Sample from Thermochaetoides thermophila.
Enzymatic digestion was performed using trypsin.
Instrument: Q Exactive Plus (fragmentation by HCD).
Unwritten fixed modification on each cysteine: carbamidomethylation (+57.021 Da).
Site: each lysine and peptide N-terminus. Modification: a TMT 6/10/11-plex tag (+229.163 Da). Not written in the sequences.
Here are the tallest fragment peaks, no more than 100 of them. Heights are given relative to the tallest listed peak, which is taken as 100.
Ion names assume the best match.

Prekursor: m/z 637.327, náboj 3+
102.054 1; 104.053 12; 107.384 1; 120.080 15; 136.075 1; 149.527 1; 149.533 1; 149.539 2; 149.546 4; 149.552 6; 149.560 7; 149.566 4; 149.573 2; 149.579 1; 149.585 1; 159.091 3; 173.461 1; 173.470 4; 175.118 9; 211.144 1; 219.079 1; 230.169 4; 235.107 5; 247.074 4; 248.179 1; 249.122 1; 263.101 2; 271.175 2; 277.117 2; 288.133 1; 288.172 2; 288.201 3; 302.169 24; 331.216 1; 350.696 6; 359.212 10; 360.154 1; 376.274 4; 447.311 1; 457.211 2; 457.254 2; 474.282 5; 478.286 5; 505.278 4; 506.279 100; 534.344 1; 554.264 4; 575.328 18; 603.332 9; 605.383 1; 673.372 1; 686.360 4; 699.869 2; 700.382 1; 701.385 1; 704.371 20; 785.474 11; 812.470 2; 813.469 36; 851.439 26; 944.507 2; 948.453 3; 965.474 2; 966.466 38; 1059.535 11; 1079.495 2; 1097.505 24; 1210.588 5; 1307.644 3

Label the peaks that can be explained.
- 175.12: y1+
- 288.20: y2+
- 474.28: y3+
- 575.33: y4+
- 704.37: y5+
- 851.44: y6+
- 966.47: y7+
- 1097.51: y8+
- 1210.59: y9+
- 1307.64: y10+
- 359.21: b1+
- 506.28: b2+
- 603.33: b3+
- 700.38: b4+
- 813.47: b5+
- 944.51: b6+
- 1059.54: b7+
- 271.18: y2-NH3+
- 457.25: y3-NH3+
- 686.36: y5-H2O+
- 948.45: y7-H2O+
- 1079.50: y8-H2O+
- 331.22: a1+
- 478.29: a2+
- 785.47: a5+
- 211.14: int(PL)
- 219.08: int(MD-CO)
- 235.11: int(DF-CO)
- 247.07: int(MD)
- 249.12: int(FE-CO)
- 263.10: int(DF)
- 277.12: int(FE)
- 288.13: int(TW)
- 457.21: int(PLMD)
- 554.26: int(PPLMD)
- 102.05: immonium E
- 104.05: immonium M
- 120.08: immonium F
- 159.09: immonium W
- 230.17: intact tag

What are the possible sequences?
EFPPLMDFETWLR
Certainty: firm

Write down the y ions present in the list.
y1, y2, y3, y4, y5, y6, y7, y8, y9 and y10.

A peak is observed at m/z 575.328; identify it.
m/z 575.328 represents y4+, namely the last 4 residues (TWLR), charge 1+.